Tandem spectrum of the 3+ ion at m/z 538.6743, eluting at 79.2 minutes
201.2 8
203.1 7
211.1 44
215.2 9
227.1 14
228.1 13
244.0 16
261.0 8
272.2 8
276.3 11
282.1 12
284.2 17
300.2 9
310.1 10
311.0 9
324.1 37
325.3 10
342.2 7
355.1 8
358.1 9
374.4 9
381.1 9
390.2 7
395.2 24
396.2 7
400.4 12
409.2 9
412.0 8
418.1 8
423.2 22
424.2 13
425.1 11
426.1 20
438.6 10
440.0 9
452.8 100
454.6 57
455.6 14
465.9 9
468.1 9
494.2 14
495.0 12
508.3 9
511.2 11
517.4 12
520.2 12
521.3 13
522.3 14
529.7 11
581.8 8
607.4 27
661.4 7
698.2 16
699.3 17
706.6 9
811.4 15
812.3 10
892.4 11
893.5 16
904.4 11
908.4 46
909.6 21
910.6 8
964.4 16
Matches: {"AIVPLLVPLFVSAFK": "very strong, 99%"}
Modified residues: none; Chemical formula: C82H132N16O17; Theoretical neutral mass: 1612.9956 Da; Precursor error: +3.4 ppm; Intensity explained: 26%; Bonds covered: 9 of 14; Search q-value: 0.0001; Organism: Bacillus subtilis; Neutral mass: 1613.001 Da; Order not shown by the fragments: A1-V3, F10-V11, S12-A13, F14-K15
Peak identities: y_6 = 698.2 | y_7 = 811.4 | y_8 = 908.4 | y_8^2 = 454.6 | b_3 = 284.2 | b_4 = 381.1 | b_5 = 494.2 | b_6 = 607.4 | b_11^2 = 581.8 | b_13^2 = 661.4 | b_7 or y_13-H2O^2 = 706.6 | y_7 isotope = 812.3 | y_8 isotope = 909.6

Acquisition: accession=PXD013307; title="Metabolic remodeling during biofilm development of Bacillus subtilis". The sample comes from Bacillus subtilis subsp. subtilis NCIB 3610 = ATCC 6051 = DSM 10. Experimental condition: strain: NCIB 3610; material: pellicle biofilm cells; time: 32 h. The digesting enzyme was trypsin. Precursors were fragmented using HCD. MS2 resolution: low (0.5 m/z tolerance).